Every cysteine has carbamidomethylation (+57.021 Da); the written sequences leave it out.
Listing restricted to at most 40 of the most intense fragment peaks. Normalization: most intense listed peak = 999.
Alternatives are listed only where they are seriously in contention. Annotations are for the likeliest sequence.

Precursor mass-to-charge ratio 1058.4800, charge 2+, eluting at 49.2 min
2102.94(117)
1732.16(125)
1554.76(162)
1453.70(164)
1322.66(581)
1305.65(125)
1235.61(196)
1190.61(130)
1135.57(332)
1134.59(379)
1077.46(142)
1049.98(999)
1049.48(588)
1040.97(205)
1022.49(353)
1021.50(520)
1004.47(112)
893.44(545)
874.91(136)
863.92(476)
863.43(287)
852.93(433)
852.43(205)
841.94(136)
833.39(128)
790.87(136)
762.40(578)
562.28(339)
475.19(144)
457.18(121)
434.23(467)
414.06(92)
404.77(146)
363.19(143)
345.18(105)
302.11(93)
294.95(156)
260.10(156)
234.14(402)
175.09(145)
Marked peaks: 175.09: a1; 234.14: y2; 260.10: b2; 345.18: y3-H2O; 363.19: y3; 434.23: y4; 457.18: b4-H2O; 475.19: b4; 562.28: y5; 762.40: y7; 893.44: y8; 1004.47: y9-NH3; 1021.50: y9; 1049.48: precursor-H2O 2+; 1049.98: precursor-NH3 2+; 1077.46: b10-H2O; 1134.59: y10; 1235.61: y11; 1305.65: y12-NH3; 1322.66: y12; 1453.70: y13; 1554.76: y14
Proposed peptide: W[+15.9949]GSQSTMSTLQMSLQAESK
Posterior probability: 0.90
Error: -7.5 ppm
Explained intensity: 66%
Bonds covered: 14 of 18
Source protein: C-type lectin domain family 14 member A (CLEC14A, Q86T13)
Protein's organism: Homo sapiens

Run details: Sample from Homo sapiens. The enzyme used for digestion was trypsin. Frag. method: HCD.